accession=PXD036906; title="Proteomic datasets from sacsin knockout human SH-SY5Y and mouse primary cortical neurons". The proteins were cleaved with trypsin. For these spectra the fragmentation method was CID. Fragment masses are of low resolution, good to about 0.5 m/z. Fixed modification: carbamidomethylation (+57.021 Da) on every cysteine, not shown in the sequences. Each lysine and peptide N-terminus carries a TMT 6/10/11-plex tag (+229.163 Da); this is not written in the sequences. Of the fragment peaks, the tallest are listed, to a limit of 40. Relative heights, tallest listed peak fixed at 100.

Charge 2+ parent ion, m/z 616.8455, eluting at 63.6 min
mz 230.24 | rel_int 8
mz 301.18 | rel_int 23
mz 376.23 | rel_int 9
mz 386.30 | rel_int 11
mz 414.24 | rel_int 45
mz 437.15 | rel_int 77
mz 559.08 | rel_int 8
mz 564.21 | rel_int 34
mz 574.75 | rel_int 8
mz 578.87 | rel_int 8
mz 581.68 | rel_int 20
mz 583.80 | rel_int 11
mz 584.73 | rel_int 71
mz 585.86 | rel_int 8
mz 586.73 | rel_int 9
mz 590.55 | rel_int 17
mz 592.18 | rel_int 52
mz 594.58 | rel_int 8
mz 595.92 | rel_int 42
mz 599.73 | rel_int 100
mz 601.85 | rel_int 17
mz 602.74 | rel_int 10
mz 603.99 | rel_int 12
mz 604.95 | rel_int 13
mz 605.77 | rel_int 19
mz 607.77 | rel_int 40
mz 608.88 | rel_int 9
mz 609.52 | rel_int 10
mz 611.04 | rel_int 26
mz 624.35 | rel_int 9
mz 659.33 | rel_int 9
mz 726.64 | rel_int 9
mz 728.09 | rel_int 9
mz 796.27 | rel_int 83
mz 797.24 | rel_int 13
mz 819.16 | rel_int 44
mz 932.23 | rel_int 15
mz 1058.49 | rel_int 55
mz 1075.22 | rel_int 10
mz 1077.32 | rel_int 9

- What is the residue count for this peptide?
  A total of 9 residues.

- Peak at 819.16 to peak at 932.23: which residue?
  The spacing of 113.07 matches leucine or isoleucine (L/I), whose residue mass is 113.08.

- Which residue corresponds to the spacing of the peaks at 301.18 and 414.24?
  They sit 113.06 apart, and that matches leucine or isoleucine (L/I) (residue mass 113.08).

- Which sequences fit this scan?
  {"ALPLGDFDR": "confident"}

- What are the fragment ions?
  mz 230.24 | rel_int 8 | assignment ?
mz 301.18 | rel_int 23 | assignment b1
mz 376.23 | rel_int 9 | assignment ?
mz 386.30 | rel_int 11 | assignment a2
mz 414.24 | rel_int 45 | assignment b2
mz 437.15 | rel_int 77 | assignment y3
mz 559.08 | rel_int 8 | assignment ?
mz 564.21 | rel_int 34 | assignment ?
mz 574.75 | rel_int 8 | assignment ?
mz 578.87 | rel_int 8 | assignment ?
mz 581.68 | rel_int 20 | assignment ?
mz 583.80 | rel_int 11 | assignment ?
mz 584.73 | rel_int 71 | assignment ?
mz 585.86 | rel_int 8 | assignment ?
mz 586.73 | rel_int 9 | assignment ?
mz 590.55 | rel_int 17 | assignment ?
mz 592.18 | rel_int 52 | assignment ?
mz 594.58 | rel_int 8 | assignment ?
mz 595.92 | rel_int 42 | assignment ?
mz 599.73 | rel_int 100 | assignment ?
mz 601.85 | rel_int 17 | assignment ?
mz 602.74 | rel_int 10 | assignment ?
mz 603.99 | rel_int 12 | assignment ?
mz 604.95 | rel_int 13 | assignment ?
mz 605.77 | rel_int 19 | assignment ?
mz 607.77 | rel_int 40 | assignment precursor-H2O++
mz 608.88 | rel_int 9 | assignment ?
mz 609.52 | rel_int 10 | assignment ?
mz 611.04 | rel_int 26 | assignment ?
mz 624.35 | rel_int 9 | assignment b4
mz 659.33 | rel_int 9 | assignment ?
mz 726.64 | rel_int 9 | assignment ?
mz 728.09 | rel_int 9 | assignment ?
mz 796.27 | rel_int 83 | assignment b6
mz 797.24 | rel_int 13 | assignment b6 M+1
mz 819.16 | rel_int 44 | assignment y7
mz 932.23 | rel_int 15 | assignment y8
mz 1058.49 | rel_int 55 | assignment b8
mz 1075.22 | rel_int 10 | assignment ?
mz 1077.32 | rel_int 9 | assignment ?

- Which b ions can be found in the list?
  b1, b2, b4, b6 and b8.

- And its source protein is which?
  Stomatin-like protein 1 (Stoml1, Q8CI66), residues 9 to 17.

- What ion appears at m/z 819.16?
  The ion at m/z 819.16 is y7, corresponding to the last 7 residues (PLGDFDR), charge 1+.